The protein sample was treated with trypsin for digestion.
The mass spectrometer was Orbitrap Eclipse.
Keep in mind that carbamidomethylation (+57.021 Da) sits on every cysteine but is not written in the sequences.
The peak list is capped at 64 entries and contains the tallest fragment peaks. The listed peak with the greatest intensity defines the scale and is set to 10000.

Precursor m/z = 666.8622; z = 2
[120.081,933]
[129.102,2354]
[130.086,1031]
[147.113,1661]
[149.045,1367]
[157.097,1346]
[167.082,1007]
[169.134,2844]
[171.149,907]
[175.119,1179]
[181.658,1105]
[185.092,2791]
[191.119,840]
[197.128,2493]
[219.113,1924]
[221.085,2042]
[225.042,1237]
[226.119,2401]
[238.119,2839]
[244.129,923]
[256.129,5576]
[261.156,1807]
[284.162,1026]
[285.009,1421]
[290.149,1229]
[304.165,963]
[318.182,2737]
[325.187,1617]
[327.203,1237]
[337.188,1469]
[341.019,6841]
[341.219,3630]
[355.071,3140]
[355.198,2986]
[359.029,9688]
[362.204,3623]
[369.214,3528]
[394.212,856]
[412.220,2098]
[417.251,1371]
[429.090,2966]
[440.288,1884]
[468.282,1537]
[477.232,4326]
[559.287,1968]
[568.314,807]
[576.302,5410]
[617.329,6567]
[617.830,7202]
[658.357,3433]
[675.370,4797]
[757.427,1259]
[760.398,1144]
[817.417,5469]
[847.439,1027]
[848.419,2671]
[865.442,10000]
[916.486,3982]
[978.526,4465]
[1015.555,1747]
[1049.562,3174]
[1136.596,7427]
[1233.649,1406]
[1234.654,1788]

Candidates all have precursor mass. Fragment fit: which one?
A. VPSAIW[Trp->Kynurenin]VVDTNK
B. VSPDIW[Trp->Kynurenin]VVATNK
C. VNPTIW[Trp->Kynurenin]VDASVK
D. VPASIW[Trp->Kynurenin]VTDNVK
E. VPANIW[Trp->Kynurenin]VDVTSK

The answer is VPSAIW[Trp->Kynurenin]VVDTNK, option A.

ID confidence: good
Peaks accounted for: y1 at 147.11; y2 at 261.16; y3 at 362.20; y4 at 477.23; y5 at 576.30; y6 at 675.37; y7 at 865.44; y8 at 978.53; y9 at 1049.56; y10 at 1136.60; y11 at 1233.65; y11²⁺ at 617.33; b2 at 197.13; b3 at 284.16; b4 at 355.20; b5 at 468.28; b6 at 658.36; b7 at 757.43; y1-H2O at 129.10; y1-NH3 at 130.09; y2-NH3 at 244.13; y7-H2O at 847.44; y7-NH3 at 848.42; b4-H2O at 337.19; a2 at 169.13; a4 at 327.20; a5 at 440.29; int(PS-CO) at 157.10; int(PS-H2O) at 167.08; int(PS) at 185.09; int(PSA-H2O) at 238.12; int(PSA) at 256.13; int(W[Trp->Kynurenin]V) at 290.15; int(IW[Trp->Kynurenin]) at 304.17; int(PSAI) at 369.21; int(PSAIW[Trp->Kynurenin]) at 559.29; y11²⁺ 13C at 617.83; y11 13C at 1234.65